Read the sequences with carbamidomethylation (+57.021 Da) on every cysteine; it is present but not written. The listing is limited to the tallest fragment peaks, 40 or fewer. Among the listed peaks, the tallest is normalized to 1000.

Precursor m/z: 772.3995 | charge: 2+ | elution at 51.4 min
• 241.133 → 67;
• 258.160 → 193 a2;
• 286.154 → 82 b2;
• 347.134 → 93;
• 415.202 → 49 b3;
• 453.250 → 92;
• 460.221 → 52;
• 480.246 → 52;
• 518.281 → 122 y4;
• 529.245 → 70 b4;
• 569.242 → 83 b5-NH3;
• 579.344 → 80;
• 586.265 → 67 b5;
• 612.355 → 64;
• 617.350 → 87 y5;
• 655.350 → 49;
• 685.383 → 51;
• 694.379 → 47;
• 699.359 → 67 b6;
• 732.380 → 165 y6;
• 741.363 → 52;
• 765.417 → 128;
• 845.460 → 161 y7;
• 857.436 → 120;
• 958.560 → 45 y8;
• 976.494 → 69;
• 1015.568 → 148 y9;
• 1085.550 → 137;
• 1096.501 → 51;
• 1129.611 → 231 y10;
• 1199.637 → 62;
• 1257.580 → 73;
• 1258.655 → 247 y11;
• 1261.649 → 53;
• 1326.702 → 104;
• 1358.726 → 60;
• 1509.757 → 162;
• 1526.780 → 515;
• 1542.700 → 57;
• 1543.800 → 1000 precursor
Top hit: WVENGLLDVLEEK
Confidence in the match: 99%
PTMs: none; Share of listed intensity explained: 55%; Cleavages seen: 8 of 12; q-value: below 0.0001; Observed mass: 1542.784 Da
Probably co-isolated: SMQIDLYDFATLK [z=2] - b4 460.221, y6 694.379, y7 857.436, y9 1085.550, y11 1326.702

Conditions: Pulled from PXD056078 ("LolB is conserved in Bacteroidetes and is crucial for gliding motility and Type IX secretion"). Biological source: Flavobacterium johnsoniae. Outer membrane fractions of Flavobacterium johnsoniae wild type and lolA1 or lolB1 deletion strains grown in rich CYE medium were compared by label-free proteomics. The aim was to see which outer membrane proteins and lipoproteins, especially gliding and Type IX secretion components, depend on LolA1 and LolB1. Digested with trypsin. The instrument was timsTOF Pro.